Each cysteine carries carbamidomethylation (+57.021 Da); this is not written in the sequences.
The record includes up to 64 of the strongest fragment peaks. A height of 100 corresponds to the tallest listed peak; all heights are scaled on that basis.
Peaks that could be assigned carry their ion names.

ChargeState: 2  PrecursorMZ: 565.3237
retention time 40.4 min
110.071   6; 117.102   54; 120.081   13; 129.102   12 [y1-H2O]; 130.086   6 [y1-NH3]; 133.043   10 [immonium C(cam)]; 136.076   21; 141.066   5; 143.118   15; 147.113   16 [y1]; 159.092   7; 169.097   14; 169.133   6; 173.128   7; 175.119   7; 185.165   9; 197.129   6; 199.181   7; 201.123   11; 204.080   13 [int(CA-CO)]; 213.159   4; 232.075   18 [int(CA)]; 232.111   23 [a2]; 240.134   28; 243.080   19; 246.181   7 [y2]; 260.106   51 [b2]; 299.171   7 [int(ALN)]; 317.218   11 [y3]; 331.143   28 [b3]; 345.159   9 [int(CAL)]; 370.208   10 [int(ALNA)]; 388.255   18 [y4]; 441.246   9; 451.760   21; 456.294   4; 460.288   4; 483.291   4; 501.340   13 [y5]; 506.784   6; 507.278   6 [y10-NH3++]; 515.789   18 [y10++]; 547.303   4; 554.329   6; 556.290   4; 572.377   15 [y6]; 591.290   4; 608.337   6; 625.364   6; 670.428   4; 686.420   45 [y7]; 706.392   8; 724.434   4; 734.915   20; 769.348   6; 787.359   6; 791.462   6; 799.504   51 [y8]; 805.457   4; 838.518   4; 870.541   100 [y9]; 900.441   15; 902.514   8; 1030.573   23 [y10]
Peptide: VCALNALAAVK - 0.99
Modified residues: only the fixed ones | Formula: C49H88N14O14S | Calculated mass: 1128.6325 Da | Matched intensity: 56% | Bond coverage: 10 of 10 | Residues whose order the peaks leave open: none

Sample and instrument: Proteins were subjected to digestion with trypsin. Measured on Orbitrap Exploris 480 (HCD).